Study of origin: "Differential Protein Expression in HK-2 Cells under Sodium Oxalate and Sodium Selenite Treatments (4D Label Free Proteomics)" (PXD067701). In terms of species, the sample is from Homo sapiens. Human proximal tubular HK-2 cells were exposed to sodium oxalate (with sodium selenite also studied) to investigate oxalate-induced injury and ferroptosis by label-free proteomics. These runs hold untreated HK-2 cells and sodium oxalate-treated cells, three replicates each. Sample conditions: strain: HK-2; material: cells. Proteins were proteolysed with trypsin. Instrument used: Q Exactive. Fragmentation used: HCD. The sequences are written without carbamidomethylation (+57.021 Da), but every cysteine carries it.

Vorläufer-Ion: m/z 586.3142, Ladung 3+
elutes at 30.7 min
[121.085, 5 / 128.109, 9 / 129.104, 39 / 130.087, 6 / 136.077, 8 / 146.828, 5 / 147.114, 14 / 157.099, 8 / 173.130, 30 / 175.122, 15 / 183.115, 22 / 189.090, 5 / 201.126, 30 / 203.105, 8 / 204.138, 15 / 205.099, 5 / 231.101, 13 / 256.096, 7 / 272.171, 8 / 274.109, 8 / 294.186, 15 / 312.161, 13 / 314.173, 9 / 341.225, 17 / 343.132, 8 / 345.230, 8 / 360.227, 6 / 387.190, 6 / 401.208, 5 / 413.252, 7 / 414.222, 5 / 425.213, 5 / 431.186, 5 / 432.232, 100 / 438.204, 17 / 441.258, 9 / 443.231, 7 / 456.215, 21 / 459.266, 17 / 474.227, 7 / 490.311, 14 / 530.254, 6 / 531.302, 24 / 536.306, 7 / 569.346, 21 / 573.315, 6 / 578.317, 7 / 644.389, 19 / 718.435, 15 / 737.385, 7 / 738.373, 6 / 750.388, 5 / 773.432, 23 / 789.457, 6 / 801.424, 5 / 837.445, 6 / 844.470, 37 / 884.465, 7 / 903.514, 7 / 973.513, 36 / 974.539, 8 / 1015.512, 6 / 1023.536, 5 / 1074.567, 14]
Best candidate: GVTSAVNIMHSSLQQGK [fairly high]
Mods: none | Molecular formula: C73H125N23O25S | Mass error: +15.4 ppm | Matched intensity: 13% | Bond coverage: 6 of 16 | Species: Homo sapiens
Interpreted peaks: {"a2+": 129.104, "y1-NH3+": 130.087, "y1+": 147.114, "b2+": 157.099, "y2+": 204.138, "y4-NH3+": 443.231, "y14++": 750.388, "y8+": 884.465, "y9+": 1015.512}